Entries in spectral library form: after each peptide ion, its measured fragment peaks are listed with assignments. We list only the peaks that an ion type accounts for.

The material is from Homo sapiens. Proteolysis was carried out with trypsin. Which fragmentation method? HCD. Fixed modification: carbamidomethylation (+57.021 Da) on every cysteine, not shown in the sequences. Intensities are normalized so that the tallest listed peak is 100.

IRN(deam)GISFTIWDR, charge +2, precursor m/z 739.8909
  112.087 = 8 immonium R-NH3
  120.081 = 32 immonium F
  158.092 = 8 y1-NH3+
  159.092 = 30 immonium W
  175.119 = 100 y1+
  201.123 = 11 int. IS
  215.139 = 10 int. TI
  253.166 = 30 b2-NH3+
  273.119 = 11 y2-NH3+
  385.219 = 15 b3+
  425.215 = 12 b4-NH3+
  459.198 = 16 y3-NH3+
  837.425 = 8 y6+
  890.469 = 11 b8+
  924.457 = 25 y7+
  975.565 = 18 a9+
  1003.560 = 16 b9+
  1094.562 = 20 y9+
  1209.591 = 25 y10+
  1304.670 = 27 b11+
Posterior probability: 99%

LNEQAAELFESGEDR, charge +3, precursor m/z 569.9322
  120.081 = 82 immonium F
  175.119 = 20 y1+
  201.086 = 4 int. AE
  228.134 = 7 b2+
  233.165 = 7 int. LF-CO
  244.092 = 5 int. NE
  249.123 = 9 int. FE-CO
  261.160 = 4 int. LF
  273.119 = 5 y2-NH3+
  277.118 = 16 int. FE
  290.146 = 22 y2+
  357.177 = 5 b3+
  372.150 = 6 int. NEQ
  411.175 = 4 y7-H2O++
  419.187 = 7 y3+
  443.188 = 6 int. NEQA
  476.209 = 38 y4+
  485.233 = 5 b4+
  539.247 = 5 b5-NH3+
  545.231 = 5 y5-H2O+
  546.216 = 4 y5-NH3+
  556.271 = 9 b5+
  563.242 = 100 y5+
  610.285 = 6 b6-NH3+
  627.313 = 6 b6+
  674.273 = 22 y6-H2O+
  692.283 = 80 y6+
  738.339 = 6 b7-H2O+
  739.325 = 18 b7-NH3+
  756.351 = 24 b7+
  821.338 = 5 y7-H2O+
  839.351 = 51 y7+
  852.410 = 11 b8-NH3+
  869.435 = 11 b8+
  952.435 = 8 y8+
Posterior probability: 99%